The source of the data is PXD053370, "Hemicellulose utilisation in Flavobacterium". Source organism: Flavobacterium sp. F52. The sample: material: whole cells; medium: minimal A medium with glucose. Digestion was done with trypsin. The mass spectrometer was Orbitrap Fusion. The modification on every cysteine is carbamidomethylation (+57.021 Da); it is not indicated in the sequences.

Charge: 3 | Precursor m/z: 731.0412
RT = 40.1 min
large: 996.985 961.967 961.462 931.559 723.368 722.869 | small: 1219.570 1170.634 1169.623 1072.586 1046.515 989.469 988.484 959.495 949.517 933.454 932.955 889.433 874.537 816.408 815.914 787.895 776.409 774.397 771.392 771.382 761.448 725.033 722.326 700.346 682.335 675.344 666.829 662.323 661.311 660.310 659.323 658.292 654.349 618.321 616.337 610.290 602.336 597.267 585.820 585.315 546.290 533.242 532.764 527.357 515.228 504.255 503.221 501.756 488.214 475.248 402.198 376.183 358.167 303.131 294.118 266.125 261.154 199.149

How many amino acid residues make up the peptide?
A total of 21 residues.

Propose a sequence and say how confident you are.
VVAGSFGTHIGYEVLDAVDNK - 99%

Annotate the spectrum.
y19^2 996.985 | y18^2 13C 961.967 | y18^2 961.462 | y6 661.311 | y16^2 889.433 | y20^2 1046.515 | y3 376.183 | y5 546.290 | y17^2 13C 933.454 | y7 774.397 | y15^2 815.914 | y17^2 932.955 | y2 261.154 | y4 475.248 | b7 618.321 | y9^2 501.756 | parent-H2O^3 725.033 | b14-H2O^2 700.346 | y3-H2O 358.167

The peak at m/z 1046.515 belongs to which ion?
The signal at m/z 1046.515 is annotated y20^2: the last 20 residues (VAGSFGTHIGYEVLDAVDNK), charge 2+.

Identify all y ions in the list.
y2, y3, y4, y5, y6, y7, y9, y15, y16, y17, y18, y19 and y20.

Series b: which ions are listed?
b7.

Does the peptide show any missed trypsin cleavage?
None.